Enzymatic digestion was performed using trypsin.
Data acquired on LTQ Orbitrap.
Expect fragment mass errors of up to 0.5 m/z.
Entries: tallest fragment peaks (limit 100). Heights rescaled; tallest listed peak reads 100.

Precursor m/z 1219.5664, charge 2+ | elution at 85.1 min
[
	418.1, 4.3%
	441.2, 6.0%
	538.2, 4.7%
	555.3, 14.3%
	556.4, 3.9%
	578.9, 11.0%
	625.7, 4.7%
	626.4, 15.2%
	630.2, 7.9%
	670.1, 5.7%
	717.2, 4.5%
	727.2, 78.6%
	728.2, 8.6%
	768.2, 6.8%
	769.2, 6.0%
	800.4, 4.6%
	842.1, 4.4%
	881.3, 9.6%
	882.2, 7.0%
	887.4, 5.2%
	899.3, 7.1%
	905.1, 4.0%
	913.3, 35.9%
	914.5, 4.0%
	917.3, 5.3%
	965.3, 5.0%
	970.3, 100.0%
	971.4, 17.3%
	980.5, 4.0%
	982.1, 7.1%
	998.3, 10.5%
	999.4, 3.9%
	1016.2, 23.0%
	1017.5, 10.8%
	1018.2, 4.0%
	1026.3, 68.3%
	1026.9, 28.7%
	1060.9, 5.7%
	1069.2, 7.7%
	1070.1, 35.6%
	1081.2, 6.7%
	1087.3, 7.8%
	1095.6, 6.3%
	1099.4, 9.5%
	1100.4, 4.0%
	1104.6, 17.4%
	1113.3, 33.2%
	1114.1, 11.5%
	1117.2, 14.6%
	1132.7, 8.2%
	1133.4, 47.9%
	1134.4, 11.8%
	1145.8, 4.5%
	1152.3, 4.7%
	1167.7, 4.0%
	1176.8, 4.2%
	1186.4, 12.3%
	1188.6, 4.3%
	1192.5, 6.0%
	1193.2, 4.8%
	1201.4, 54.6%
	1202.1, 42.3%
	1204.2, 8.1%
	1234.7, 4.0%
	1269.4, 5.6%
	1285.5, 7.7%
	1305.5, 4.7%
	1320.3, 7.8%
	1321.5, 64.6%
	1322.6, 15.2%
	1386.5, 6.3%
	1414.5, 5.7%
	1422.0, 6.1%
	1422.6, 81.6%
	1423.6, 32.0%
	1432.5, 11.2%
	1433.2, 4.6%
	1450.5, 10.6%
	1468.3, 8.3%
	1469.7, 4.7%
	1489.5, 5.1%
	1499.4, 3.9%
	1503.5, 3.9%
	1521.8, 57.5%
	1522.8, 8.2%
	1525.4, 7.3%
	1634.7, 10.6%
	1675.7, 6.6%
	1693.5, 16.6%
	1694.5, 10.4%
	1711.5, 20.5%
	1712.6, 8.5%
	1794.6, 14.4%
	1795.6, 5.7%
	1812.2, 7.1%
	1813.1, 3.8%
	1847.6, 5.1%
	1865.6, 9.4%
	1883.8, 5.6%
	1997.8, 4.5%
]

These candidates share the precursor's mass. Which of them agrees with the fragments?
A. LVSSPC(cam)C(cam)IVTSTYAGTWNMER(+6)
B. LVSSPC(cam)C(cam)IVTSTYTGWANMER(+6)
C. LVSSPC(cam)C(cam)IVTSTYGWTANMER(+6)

Option C: LVSSPC(cam)C(cam)IVTSTYGWTANMER(+6).

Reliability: 0.99
Peak labels: 441.2 -> y3 | 555.3 -> y4 | 727.2 -> y6 | 913.3 -> y7 | 970.3 -> y8 | 1133.4 -> y9 | 1321.5 -> y11 | 1422.6 -> y12 | 1521.8 -> y13 | 1634.7 -> y14 | 1794.6 -> y15 | 1026.3 -> y17²⁺ | 1070.1 -> y18²⁺ | 1113.3 -> y19²⁺ | 917.3 -> b8 | 1016.2 -> b9 | 1117.2 -> b10 | 1204.2 -> b11 | 1305.5 -> b12 | 1525.4 -> b14 | 1711.5 -> b15 | 1883.8 -> b17 | 1997.8 -> b18 | 538.2 -> y4-NH3 | 1503.5 -> y13-H2O | 1017.5 -> y17-H2O²⁺ | 1104.6 -> y19-H2O²⁺ | 899.3 -> b8-H2O | 998.3 -> b9-H2O | 1099.4 -> b10-H2O | 1186.4 -> b11-H2O | 1450.5 -> b13-H2O | 1693.5 -> b15-H2O | 1865.6 -> b17-H2O | 626.4 -> y5 or b6-H2O | 556.4 -> y4+i | 728.2 -> y6+i | 914.5 -> y7+i | 971.4 -> y8+i | 999.4 -> b9-H2O+i | 1100.4 -> b10-H2O+i | 1134.4 -> y9+i | 1322.6 -> y11+i | 1423.6 -> y12+i | 1522.8 -> y13+i | 1694.5 -> b15-H2O+i | 1712.6 -> b15+i | 1795.6 -> y15+i